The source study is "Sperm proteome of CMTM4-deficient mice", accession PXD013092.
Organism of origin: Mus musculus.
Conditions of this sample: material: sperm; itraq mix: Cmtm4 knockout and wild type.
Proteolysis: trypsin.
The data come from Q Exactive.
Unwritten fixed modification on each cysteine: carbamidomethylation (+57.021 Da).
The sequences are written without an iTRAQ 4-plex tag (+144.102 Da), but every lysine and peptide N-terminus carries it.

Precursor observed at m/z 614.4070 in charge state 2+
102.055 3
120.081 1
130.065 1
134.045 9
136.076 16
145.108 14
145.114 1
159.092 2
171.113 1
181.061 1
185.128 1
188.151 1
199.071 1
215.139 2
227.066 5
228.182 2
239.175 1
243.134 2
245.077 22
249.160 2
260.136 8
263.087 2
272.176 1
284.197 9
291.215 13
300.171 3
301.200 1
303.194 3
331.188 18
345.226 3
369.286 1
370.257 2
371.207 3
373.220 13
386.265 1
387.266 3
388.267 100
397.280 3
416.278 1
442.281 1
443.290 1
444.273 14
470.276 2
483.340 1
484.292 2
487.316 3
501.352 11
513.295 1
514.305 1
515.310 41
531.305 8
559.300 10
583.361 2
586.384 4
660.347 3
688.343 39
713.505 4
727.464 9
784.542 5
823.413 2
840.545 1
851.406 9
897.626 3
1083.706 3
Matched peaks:
| m/z | ion |
|---|---|
| 388.267 | y2+ |
| 515.310 | b3+ |
| 331.188 | b1+ |
| 444.273 | b2+ |
| 145.108 | intact tag |
| 291.215 | y1+ |
| 501.352 | y3+ |
| 284.197 | internal-LAV |
| 727.464 | b5+ |
| 784.542 | y6+ |
| 713.505 | y5+ |
| 303.194 | a1+ |
| 397.280 | internal-LAVL |
| 487.316 | a3+ |
| 897.626 | y7+ |
| 370.257 | y2-H2O+ |
| 159.092 | immonium W |
| 171.113 | internal-AV |
| 416.278 | a2+ |
| 483.340 | y3-H2O+ |
| 840.545 | b6+ |
| 185.128 | internal-LA |
Proposed sequence: WLAVLLPK - 99%
Chemical formula: C56[13C]6H102N12[15N]2O11
Calculated monoisotopic mass: 1226.7995 Da
Precursor error: -0.0 ppm
Observed mass: 1226.799 Da
Residues the ladder does not order: V4-L5